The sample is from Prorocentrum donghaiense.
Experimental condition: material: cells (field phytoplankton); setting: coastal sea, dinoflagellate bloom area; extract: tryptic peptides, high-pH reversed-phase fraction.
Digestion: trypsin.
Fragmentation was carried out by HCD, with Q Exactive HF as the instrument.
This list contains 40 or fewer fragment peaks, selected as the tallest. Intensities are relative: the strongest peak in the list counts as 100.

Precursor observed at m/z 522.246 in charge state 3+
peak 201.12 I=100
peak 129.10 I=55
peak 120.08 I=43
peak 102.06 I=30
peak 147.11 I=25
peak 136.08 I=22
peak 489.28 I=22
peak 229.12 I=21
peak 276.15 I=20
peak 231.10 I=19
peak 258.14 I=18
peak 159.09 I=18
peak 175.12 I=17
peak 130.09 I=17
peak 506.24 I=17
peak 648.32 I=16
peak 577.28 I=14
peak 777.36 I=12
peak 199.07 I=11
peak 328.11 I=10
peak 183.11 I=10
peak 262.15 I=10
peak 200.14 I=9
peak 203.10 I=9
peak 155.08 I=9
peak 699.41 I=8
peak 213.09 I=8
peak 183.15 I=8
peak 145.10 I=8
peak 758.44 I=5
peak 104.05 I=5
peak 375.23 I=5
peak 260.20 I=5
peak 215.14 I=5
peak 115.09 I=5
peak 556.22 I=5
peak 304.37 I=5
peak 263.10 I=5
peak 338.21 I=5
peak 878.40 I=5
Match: DLDTELTEAATEEK 99%
Calculated monoisotopic mass: 1563.7152 Da
Cleavages seen: 8 of 13
Observed mass: 1563.716 Da
What each peak is: imm E = 102.06; y1-18 = 129.10; y1-17 = 130.09; y1 = 147.11; a2 = 201.12; y3^2 = 203.10; int TE-18 = 213.09; int LT = 215.14; b2 = 229.12; int TE = 231.10; y2-18 = 258.14; y2 = 276.15; y4 = 506.24; b5-18 = 556.22; y5 = 577.28; y6 = 648.32; y7 = 777.36